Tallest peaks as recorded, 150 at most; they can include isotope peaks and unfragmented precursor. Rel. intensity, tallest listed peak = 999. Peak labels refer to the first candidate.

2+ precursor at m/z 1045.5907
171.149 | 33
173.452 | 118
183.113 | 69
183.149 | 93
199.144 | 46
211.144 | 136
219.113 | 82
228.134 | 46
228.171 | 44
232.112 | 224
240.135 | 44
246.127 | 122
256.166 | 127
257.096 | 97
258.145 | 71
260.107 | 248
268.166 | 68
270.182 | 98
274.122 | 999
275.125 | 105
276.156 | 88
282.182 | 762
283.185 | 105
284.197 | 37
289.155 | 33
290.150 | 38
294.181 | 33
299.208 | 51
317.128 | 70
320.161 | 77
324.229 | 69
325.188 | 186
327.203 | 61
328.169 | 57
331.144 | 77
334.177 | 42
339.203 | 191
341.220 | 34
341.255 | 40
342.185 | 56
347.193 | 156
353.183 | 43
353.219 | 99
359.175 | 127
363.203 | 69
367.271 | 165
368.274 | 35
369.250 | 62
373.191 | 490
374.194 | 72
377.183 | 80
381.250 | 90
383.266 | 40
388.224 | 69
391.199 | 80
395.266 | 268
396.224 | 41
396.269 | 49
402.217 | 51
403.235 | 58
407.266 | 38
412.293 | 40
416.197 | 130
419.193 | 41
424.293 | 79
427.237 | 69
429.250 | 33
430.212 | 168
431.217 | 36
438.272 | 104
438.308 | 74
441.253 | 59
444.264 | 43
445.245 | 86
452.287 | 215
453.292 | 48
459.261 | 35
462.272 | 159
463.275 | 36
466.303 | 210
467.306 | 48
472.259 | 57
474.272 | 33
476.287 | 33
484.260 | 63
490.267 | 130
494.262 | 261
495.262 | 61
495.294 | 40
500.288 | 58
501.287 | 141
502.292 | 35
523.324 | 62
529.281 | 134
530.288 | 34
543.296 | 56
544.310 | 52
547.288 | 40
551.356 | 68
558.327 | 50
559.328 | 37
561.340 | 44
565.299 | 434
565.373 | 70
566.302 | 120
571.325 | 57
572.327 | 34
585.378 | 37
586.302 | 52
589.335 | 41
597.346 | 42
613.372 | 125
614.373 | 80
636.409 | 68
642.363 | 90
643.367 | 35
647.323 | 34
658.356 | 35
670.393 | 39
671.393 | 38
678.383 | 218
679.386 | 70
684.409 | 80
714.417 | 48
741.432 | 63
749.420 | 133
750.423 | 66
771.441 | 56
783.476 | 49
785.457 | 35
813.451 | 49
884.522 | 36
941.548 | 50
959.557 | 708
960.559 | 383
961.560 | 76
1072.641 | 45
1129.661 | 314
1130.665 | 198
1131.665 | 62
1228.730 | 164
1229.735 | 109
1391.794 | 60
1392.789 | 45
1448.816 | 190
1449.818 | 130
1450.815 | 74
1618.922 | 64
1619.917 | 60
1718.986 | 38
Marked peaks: 274.122 b2, 282.182 int. PLA, 959.557 y9, 373.191 b3, 565.299 y5, 960.559 y9 isotope, 1129.661 y11, 395.266 int. LPLA, 494.262 y4, 678.383 y6, 466.303 int. PLAIA, 1130.665 y11 isotope, 1448.816 y14, 1228.730 y12, 347.193 y3, 501.287 a5, 529.281 b5, 749.420 y7, 416.197 int. C[Carbamidomethyl]VVG, 1449.818 y14 isotope, 256.166 int. VVG, 359.175 int. C[Carbamidomethyl]VV, 613.372 int. PLAIAF, 246.127 a2, 566.302 y5 isotope, 1229.735 y12 isotope, 275.125 b2 isotope, 283.185 int. PLA isotope, 270.182 int. VGL, 381.250 int. GLPL, 642.363 b6, 276.156 y2, 614.373 a6, 391.199 int. GLGY, 377.183 int. GYVG, 320.161 int. GYV, 961.560 y9 2nd isotope, 1450.815 y14 2nd isotope, 374.194 b3 isotope, 258.145 y2-H2O, 679.386 y6 isotope, 324.229 int. LPL, 268.166 int. GLP, 750.423 y7 isotope, 1618.922 y16, 369.250 int. VVGL, 1131.665 y11 2nd isotope, 327.203 int. VGLG, 495.262 y4 isotope, 1391.794 y13, 1619.917 y16 isotope, 403.235 int. AIAF, 472.259 b4, 941.548 y9-H2O, 396.269 int. LPLA isotope, 467.306 int. PLAIA isotope, 228.134 int. GLG, 1392.789 y13 isotope, 1072.641 y10, 444.264 a4, 334.177 int. LGY, 419.193 int. AFAE, 547.288 y5-H2O, 290.150 int. AFA, 502.292 a5 isotope, 643.367 b6 isotope, 530.288 b5 isotope
First choice: IC[Carbamidomethyl]VVGLGYVGLPLAIAFAEK
Estimated confidence: 0.99
Mods: carbamidomethylation on C2; Molecular formula: C99H160N22O25S; Calculated monoisotopic mass: 2089.1646 Da; Mass error: +1.1 ppm; Explained intensity: 63%; Backbone bonds with an ion: 16 of 19; Protein's organism: Fusobacterium nucleatum; Measured neutral mass: 2089.167 Da

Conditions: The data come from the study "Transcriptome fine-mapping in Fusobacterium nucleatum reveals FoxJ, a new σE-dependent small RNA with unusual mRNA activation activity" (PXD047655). Source species: Fusobacterium nucleatum subsp. nucleatum ATCC 23726. Sample conditions: strain: ATCC 23726; material: cells; genome: NZ_CP028109.1. Digestion was done with trypsin. MS/MS on Orbitrap Fusion, fragmentation by HCD.